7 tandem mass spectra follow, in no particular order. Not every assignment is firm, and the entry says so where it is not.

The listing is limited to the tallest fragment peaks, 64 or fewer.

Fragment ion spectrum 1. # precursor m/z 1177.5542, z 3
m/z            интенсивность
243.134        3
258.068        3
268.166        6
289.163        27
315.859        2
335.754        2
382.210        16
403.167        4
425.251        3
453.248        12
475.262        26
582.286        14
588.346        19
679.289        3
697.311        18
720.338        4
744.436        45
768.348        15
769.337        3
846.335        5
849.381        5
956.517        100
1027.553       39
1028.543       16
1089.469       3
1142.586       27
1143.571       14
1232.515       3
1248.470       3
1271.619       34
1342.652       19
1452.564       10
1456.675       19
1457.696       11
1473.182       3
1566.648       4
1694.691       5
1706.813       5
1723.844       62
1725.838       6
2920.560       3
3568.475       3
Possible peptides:
1) GLFEC[Carbamidomethyl]LESEEEELEIPGLNAEDAPDGVISVGGR [highly likely, 90%]
Formula: C150H236N38O58S | Mass error: +0.0 ppm | Bond coverage: 14 of 32 | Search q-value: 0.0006
Fragment ions: 289.163 is y3 +GGR, 475.262 is y5 +SV, 588.346 is y6 +I, 744.436 is y8 +GV, 956.517 is y10 +PD, 1027.553 is y11 +A, 1142.586 is y12 +D, 1271.619 is y13 +E, 1342.652 is y14 +A, 1723.844 is y18, 720.338 is b6, 849.381 is b7 +E, 1452.564 is b12, 1694.691 is b14 +LE, 1706.813 is y18-NH3, 243.134 is internal-LE, 268.166 is internal-IPG, 382.210 is internal-PGLN, 403.167 is internal-EC[Carbamidomethyl]L, 453.248 is internal-PGLNA, 582.286 is internal-PGLNAE

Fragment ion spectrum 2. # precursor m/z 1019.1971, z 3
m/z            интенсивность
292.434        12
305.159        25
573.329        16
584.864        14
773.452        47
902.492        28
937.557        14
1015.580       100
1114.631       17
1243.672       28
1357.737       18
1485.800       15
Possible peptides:
1) VANGSGSEQDIAEAKIELEVLESLQANLK [highly likely, 90%]
Formula: C130H219N35O49 | Mass error: -0.9 ppm | Bond coverage: 7 of 28 | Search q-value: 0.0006 | Source protein: ATP synthase subunit delta, mitochondrial (BJF96_g3344, A0A2J8C9C5) | Organism: Verticillium dahliae
Fragment ions: 573.329 is y5, 773.452 is y7 +SL, 902.492 is y8 +E, 1015.580 is y9 +L, 1114.631 is y10 +V, 1243.672 is y11 +E, 1485.800 is y13 +EL

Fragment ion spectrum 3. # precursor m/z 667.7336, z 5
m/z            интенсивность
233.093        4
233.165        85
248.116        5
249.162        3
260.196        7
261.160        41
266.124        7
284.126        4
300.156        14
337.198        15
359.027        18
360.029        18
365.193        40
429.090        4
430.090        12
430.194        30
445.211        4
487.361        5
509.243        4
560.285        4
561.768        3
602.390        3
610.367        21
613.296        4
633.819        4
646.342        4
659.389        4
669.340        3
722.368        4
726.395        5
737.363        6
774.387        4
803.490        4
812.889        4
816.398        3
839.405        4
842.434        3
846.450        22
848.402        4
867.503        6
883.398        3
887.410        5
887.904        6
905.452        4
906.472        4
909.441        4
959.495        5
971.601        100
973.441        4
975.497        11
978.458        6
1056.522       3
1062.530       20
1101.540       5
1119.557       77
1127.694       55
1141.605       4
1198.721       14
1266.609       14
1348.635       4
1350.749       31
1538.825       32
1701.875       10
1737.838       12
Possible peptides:
1) IFIGNSHLDTASKQELENAFGSEDEDKVIK [highly likely, 90%]
Formula: C145H228N38O52 | Mass error: -1.5 ppm | Bond coverage: 10 of 29 | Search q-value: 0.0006 | Source protein: Ribosome maturation protein SDO1/SBDS N-terminal domain-containing protein (BJF96_g7430, A0A2J8BWQ4) | Organism: Verticillium dahliae
Fragment ions: 260.196 is y2 +IK, 487.361 is y4 +KV, 602.390 is y5 +D, 846.450 is y7 +DE, 975.497 is y8 +E, 1062.530 is y9 +S, 1119.557 is y10 +G, 560.285 is y10++, 1266.609 is y11 +F, 633.819 is y11++, 669.340 is y12++ +A, 261.160 is b2 +IF, 1101.540 is y10-H2O, 812.889 is b15-NH3++, 233.165 is a2

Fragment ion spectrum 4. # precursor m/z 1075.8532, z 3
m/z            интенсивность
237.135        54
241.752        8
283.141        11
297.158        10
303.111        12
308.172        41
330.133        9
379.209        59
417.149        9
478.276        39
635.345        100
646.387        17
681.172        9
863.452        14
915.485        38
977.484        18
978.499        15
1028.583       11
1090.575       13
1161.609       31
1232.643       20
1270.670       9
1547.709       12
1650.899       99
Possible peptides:
1) AAC[Carbamidomethyl]FNALGDWDKVVEDTTAAINLDPEYVK [highly likely, 90%]
Formula: C143H217N35O48S | Mass error: +1.3 ppm | Bond coverage: 8 of 28 | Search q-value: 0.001
Fragment ions: 635.345 is y5, 863.452 is y7 +LD, 977.484 is y8 +N, 1090.575 is y9 +I, 1161.609 is y10 +A, 1232.643 is y11 +A, 303.111 is b3 +AAC[Carbamidomethyl], 1547.709 is b14

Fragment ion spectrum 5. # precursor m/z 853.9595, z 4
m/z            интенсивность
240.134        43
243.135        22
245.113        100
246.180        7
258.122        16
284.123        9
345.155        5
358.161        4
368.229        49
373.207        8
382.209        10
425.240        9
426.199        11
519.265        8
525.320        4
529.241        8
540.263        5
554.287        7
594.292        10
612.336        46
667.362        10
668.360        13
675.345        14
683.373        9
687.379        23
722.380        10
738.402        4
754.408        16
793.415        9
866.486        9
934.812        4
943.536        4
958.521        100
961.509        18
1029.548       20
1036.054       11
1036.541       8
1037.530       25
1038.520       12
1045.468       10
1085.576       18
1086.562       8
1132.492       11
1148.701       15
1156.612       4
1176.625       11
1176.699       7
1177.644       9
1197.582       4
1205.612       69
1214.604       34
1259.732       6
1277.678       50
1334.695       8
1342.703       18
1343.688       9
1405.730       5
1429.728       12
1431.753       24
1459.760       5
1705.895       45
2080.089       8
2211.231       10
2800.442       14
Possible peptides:
1) WASTTKPEALEKPVLDELAKPAPADAAPAAKPE [highly likely, 90%]
Formula: C154H246N38O49 | Mass error: +4.8 ppm | Bond coverage: 14 of 32 | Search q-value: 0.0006
Fragment ions: 245.113 is y2 +PE, 373.207 is y3 +K, 612.336 is y6 +PAA, 683.373 is y7 +A, 754.408 is y8 +A, 1037.530 is y11 +PAD, 519.265 is y11++, 1205.612 is y13 +PA, 667.362 is y14++ +K, 1036.054 is y21++, 258.122 is b2 +WA, 345.155 is b3 +S, 675.345 is b6 +TTK, 1085.576 is b10, 1214.604 is b11 +E, 1342.703 is b12 +K, 2080.089 is b19, 529.241 is b5-H2O, 1197.582 is b11-NH3, 240.134 is internal-APA, 284.123 is internal-PAD, 358.161 is internal-LDE, 368.229 is internal-AKPA, 425.240 is internal-PVLD, 426.199 is internal-PADAA, 540.263 is internal-PEALE, 668.360 is internal-PEALEK

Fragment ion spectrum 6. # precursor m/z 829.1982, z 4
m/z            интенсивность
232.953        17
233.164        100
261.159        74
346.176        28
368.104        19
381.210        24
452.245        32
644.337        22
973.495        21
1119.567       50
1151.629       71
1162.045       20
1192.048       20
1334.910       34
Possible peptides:
1) FLSQPFTVAQVFTGIEGQLVDLKETIASFK [about even, 60%]
Fragment ions: 381.210 is y3 +SFK, 452.245 is y4 +A, 1151.629 is y10, 261.159 is b2 +FL, 1119.567 is b10, 973.495 is b9-H2O, 233.164 is a2, 346.176 is internal-PFT, 644.337 is internal-PFTVAQ

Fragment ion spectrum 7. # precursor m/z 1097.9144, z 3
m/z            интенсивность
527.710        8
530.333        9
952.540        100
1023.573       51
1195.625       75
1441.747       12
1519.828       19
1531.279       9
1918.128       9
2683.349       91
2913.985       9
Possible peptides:
1) ILEDNNIHTVVSAIAM[Oxidation]LVFGDAPPEVELIR [about even, 60%]
Fragment ions: 530.333 is y4, 952.540 is y8, 1023.573 is y9 +A, 1195.625 is y11 +GD, 1441.747 is y13 +VF, 1519.828 is b14

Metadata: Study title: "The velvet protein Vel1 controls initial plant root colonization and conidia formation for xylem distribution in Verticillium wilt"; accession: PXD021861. Organism(s): Verticillium dahliae JR2. Conditions of this sample: strain: JR2; material: mycelium; medium: potato dextrose medium; time: 72 h growth; extract: GFP-Trap affinity pull-down. Proteins were cut into peptides with trypsin. Mass spectrometer used: Q Exactive HF. Peaks come from MaxQuant's processed lists, in which most multiply charged fragments are given as 1+.